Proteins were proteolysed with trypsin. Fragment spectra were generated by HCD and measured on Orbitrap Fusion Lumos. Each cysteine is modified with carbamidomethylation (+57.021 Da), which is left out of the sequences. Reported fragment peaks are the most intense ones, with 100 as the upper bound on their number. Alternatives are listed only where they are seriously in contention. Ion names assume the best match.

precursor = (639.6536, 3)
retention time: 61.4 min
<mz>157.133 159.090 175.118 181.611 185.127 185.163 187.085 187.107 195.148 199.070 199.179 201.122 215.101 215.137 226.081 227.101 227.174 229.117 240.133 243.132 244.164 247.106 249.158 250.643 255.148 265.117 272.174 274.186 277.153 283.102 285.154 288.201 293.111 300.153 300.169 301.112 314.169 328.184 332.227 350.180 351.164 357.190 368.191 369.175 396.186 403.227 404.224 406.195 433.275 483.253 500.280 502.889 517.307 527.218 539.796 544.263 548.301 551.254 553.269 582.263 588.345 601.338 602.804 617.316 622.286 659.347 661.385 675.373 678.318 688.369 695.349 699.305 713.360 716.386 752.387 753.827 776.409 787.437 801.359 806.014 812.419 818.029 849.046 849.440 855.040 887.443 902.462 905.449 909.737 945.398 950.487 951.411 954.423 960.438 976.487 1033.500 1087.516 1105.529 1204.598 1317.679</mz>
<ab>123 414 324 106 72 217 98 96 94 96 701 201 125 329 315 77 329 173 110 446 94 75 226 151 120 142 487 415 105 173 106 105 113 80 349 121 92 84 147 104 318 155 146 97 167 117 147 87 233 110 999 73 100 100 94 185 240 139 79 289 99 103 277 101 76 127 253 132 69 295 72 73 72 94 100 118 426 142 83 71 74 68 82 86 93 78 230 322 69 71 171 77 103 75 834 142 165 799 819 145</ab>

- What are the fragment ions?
  y3 +GKK at 332.23, y4 +T at 433.28, y5 +D at 548.30, y6 +I at 661.39, y7 +D at 776.41, y8 +E at 905.45, y9 +A at 976.49, y10 +E at 1105.53, y10^2 at 553.27, y11 +V at 1204.60, y11^2 at 602.80, y12 +I at 1317.68, y12^2 at 659.35, y13^2 +W at 752.39, b3 +ENG at 301.11, b6 +LWI at 713.36, b7 +V at 812.42, y8-18 at 887.44, y10-18 at 1087.52, y10-18^2 at 544.26, b2-18 at 226.08, b3-18 at 283.10, b4-18 at 396.19, b5-18 at 582.26, b6-18 at 695.35, internal NGL at 285.15, internal VEA at 300.15, internal GLW at 357.19, immonium W at 159.09

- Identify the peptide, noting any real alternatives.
  ENGLWIVEAEDIDTGKK 99%

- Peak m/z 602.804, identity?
  At m/z 602.804 the ion is y11^2, which denotes the last 11 residues (VEAEDIDTGKK), charge 2+.

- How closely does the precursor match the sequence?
  The theoretical value, m/z 639.6582, yields a relative error of -7.2 ppm.

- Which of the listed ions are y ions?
  y3, y4, y5, y6, y7, y8, y9, y10, y11, y12 and y13.